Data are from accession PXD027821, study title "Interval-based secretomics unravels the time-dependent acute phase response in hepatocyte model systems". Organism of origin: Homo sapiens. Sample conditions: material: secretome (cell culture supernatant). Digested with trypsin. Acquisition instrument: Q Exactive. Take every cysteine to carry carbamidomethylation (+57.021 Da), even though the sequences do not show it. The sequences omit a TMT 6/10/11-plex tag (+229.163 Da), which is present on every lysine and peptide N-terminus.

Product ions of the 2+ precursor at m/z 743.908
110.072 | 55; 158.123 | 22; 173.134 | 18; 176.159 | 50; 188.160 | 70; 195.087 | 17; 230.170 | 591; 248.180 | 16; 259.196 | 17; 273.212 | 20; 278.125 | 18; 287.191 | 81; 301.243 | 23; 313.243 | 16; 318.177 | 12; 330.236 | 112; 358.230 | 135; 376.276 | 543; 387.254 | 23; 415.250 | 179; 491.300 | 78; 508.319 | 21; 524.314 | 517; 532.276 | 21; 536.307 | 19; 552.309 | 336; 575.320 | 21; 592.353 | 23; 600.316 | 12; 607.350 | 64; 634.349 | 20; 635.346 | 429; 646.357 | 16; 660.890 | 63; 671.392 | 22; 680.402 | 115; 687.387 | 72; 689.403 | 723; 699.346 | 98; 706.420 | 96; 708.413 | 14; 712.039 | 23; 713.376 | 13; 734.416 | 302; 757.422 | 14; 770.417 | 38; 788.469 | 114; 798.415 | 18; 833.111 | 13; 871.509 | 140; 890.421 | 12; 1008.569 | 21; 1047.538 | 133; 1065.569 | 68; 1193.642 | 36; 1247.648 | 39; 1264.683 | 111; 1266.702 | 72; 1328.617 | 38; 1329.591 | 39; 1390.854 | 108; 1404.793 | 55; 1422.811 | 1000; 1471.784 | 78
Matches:
#1 GAGHM[Oxidation]VPTDK: 0.99
Mods: oxidation on M5; Formula: C58[13C]8H109N15[15N]2O19S; Calculated mass: 1485.8015 Da; Bonds covered: 9 of 9; Protein match: Lysosomal protective protein (CTSA, P10619); Order not shown by the fragments: none
Ions assigned:
ion	m/z
y1 +K	376.276
y2 +D	491.300
y3 +T	592.353
y4 +P	689.403
y5 +V	788.469
b1 +G	287.191
b2 +A	358.230
b3 +G	415.250
b4 +H	552.309
b5 +M[Oxidation]	699.346
b6 +V	798.415
y3-NH3	575.320
y4-H2O	671.392
y6-CH4SO	871.509
y7-CH4SO	1008.569
b5-CH4SO	635.346
b6-CH4SO	734.416
b9-CH4SO	1047.538
a1	259.196
a2	330.236
a3	387.254
a4	524.314
a6	770.417
immonium H	110.072
tag ion	230.170